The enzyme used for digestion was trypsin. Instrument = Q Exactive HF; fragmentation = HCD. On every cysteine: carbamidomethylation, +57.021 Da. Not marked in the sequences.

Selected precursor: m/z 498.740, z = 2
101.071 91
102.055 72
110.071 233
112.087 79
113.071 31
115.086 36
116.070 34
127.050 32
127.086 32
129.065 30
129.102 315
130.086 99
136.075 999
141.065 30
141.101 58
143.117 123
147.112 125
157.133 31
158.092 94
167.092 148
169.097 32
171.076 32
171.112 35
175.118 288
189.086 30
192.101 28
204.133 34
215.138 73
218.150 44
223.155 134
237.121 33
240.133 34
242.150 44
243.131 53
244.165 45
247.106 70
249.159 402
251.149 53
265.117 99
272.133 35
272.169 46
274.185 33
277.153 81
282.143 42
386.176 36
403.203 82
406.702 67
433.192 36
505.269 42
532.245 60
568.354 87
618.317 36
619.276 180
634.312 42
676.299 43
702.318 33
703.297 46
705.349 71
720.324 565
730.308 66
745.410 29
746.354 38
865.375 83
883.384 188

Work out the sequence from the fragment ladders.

For precursor m/z 498.740 and charge 2+: neutral mass 995.465 Da.

y ions read from the C-terminal end; the starting point is water plus a proton (19.018):
y1 175.118: +156.100 = R
y3 403.203: +228.085 = a gap consistent with M + P, or N + N
y4 532.245: +129.042 = E
y5 619.276: +87.031 = S
y6 720.324: +101.048 = T
y7 883.384: +163.060 = Y
Subtracting the last y ion from MH+: 113.09 = L/I

Partial sequence: LYTSE[228.085]R. Read L as L or I.

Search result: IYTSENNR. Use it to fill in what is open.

228.085: NN, 228.086 by calculation
The whole peptide comes to 995.467 Da, against 995.465 measured.

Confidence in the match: very strong, 99%
Interpreted peaks: 175.12 y_1 | 403.20 y_3 | 532.25 y_4 | 619.28 y_5 | 720.32 y_6 | 883.38 y_7 | 277.15 b_2 | 158.09 y_1-NH3 | 272.13 y_2-NH3 | 386.18 y_3-NH3 | 702.32 y_6-H2O | 703.30 y_6-NH3 | 865.38 y_7-H2O | 433.19 y_7-H2O(2+) | 249.16 a_2 | 171.08 internal-TS-H2O | 189.09 internal-TS | 237.12 internal-YT-CO | 247.11 internal-YT-H2O | 265.12 internal-YT | 102.06 E immonium | 112.09 R-NH3 immonium | 136.08 Y immonium